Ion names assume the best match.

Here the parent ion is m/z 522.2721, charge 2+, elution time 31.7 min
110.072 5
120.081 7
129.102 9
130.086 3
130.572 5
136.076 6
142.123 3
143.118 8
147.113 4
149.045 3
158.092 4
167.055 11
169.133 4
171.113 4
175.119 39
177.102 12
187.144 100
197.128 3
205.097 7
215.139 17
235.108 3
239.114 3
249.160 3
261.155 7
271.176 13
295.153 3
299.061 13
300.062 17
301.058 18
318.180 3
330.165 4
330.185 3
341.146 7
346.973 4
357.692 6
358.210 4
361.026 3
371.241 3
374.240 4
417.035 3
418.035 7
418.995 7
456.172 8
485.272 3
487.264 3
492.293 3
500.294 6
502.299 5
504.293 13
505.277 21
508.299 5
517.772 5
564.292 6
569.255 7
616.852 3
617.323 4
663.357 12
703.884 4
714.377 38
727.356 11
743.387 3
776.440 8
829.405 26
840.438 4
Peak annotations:
- y1, 147.113
- y2, 261.155
- y3, 374.240
- y4, 502.299
- y5, 617.323
- y6, 714.377
- y6++, 357.692
- y7, 829.405
- b2, 215.139
- b3, 330.165
- y1-H2O, 129.102
- y1-NH3, 130.086
- y4-NH3, 485.272
- b2-H2O, 197.128
- a2, 187.144
- PDQ internal, 341.146
- DPDQ internal, 456.172
Call: TIDPDQINK (prob. 0.99)
Mods: none
Chemical formula: C44H74N12O17
Monoisotopic mass: 1042.5295 Da
Error: +0.2 ppm
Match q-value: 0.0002
Precursor neutral mass: 1042.530 Da

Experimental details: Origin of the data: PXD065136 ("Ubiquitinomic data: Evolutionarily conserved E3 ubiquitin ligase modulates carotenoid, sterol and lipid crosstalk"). The sample was taken from Phaffia rhodozyma. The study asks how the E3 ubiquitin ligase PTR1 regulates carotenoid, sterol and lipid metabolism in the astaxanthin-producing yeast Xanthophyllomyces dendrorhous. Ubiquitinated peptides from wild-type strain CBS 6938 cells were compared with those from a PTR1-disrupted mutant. Experimental condition: strain: CBS 6938; genotype: wild type; material: cells; time: 12 h culture; extract: K-ε-GG ubiquitin remnant peptide enrichment. The peptides come from proteins digested with trypsin. Spectra were recorded on Q Exactive HF-X using HCD fragmentation.